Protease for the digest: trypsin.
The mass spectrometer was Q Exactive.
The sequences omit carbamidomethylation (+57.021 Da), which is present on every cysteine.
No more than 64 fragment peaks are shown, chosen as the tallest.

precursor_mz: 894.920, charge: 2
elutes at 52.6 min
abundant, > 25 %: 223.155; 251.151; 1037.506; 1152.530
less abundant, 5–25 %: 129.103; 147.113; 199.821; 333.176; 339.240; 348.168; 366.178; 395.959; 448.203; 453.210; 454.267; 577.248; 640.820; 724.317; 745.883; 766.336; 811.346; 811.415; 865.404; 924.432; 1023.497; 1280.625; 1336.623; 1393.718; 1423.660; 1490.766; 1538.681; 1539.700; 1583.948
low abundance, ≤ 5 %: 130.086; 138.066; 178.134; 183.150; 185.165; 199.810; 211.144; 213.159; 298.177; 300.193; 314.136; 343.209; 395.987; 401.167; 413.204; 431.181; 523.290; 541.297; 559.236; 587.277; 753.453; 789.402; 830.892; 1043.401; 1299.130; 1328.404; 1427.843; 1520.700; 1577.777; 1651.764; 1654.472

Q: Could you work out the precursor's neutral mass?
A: A neutral mass of 1787.825 Da follows from (m/z − 1.00728) × 2.

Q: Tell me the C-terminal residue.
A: Residue: lysine (K).

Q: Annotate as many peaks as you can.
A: {"129.103": "y1-H2O", "130.086": "y1-NH3", "147.113": "y1", "185.165": "internal VL-CO", "213.159": "internal VL", "223.155": "a2", "251.151": "b2", "300.193": "internal VLS", "314.136": "internal PTD", "333.176": "y3", "348.168": "b3-H2O", "366.178": "b3", "401.167": "internal DSPT", "413.204": "internal IDSP", "431.181": "y4-NH3", "448.203": "y4", "453.210": "b4", "559.236": "y5-H2O", "577.248": "y5", "724.317": "y6", "766.336": "b7", "811.346": "y7", "865.404": "b8", "924.432": "y8", "1023.497": "y9", "1336.623": "y12", "1423.660": "y13", "1538.681": "y14", "1651.764": "y15"}

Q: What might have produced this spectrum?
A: HIDSPTDVLSFEN[Deamidated]GEK (confident, 99%)

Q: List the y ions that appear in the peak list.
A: y1, y3, y4, y5, y6, y7, y8, y9, y12, y13, y14 and y15.

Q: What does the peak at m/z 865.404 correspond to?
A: That peak, m/z 865.404, is b8: the first 8 residues (HIDSPTDV), charge 1+.

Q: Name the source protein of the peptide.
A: Endoribonuclease YbeY (ybeY, A0A0B7GTA1, Treponema phagedenis), residues 61 to 76.

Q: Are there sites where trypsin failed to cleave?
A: It has none.